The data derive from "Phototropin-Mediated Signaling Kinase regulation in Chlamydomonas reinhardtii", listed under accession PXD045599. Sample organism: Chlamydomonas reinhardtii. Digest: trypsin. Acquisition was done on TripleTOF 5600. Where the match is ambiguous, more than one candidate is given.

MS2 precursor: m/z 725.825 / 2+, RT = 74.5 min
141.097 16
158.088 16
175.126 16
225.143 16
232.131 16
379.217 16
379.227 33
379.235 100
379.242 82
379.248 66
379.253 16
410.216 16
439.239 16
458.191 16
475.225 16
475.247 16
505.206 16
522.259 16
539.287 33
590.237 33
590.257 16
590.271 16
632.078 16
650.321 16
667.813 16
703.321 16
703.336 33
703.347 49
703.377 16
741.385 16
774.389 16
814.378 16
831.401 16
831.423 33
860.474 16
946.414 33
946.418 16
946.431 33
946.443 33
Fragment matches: y(4) 475.225 | y(5) 590.257 | y(6) 703.336 | y(7) 831.401 | y(8) 946.418 | b(4) 505.206 | y(4)-NH3 458.191 | y(7)-NH3 814.378 | b(5)-H3PO4 522.259 | b(6)-H3PO4 650.321
Peptide candidates:
* [-17.0265]-QLS[+79.9663]IDQLDNEGR	0.90
Modifications: cyclisation to pyroglutamate on the N-terminus and phosphorylation on S3 | Intensity explained: 18% | Precursor neutral mass: 1449.635 Da | Residues the ladder does not order: Q1-I4, N9-R12